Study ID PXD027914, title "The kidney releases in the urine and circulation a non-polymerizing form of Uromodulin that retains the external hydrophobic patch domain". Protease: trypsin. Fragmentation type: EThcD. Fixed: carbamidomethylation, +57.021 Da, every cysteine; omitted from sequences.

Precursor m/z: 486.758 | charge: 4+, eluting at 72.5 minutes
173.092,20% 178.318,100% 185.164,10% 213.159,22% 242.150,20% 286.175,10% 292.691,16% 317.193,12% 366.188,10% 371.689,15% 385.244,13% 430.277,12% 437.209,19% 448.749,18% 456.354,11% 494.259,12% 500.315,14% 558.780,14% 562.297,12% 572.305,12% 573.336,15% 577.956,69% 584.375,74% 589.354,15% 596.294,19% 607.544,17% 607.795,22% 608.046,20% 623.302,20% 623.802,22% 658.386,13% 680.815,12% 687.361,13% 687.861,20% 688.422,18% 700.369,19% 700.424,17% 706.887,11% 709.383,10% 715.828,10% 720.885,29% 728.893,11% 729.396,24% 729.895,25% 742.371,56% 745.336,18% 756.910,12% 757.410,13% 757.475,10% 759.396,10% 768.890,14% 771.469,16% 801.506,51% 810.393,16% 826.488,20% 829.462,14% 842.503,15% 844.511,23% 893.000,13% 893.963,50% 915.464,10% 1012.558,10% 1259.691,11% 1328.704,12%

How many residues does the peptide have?
16 residues in total.

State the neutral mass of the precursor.
Using (m/z − 1.00728) × 4, the mass is 1943.003 Da.

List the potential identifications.
VLIIEDEEKTADYLHR (firm)

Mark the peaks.
577.96 → y14(3+)
572.31 → z4
494.26 → z8(2+)
558.78 → z9(2+)
623.30 → z10(2+)
680.82 → z11(2+)
745.34 → z12(2+)
213.16 → b2
456.35 → c4
700.42 → c6
829.46 → c7
687.36 → c12(2+)
768.89 → c13(2+)
893.96 → c15(2+)
185.16 → a2
623.80 → z10(2+) isotope
687.86 → c12(2+) isotope
Probable second peptide in the scan: TALVELISK, charge 2, m/z 487.30; its peaks: b2 173.09, b3 286.18, b4 385.24, y5 589.35, y6 688.42, y7 801.51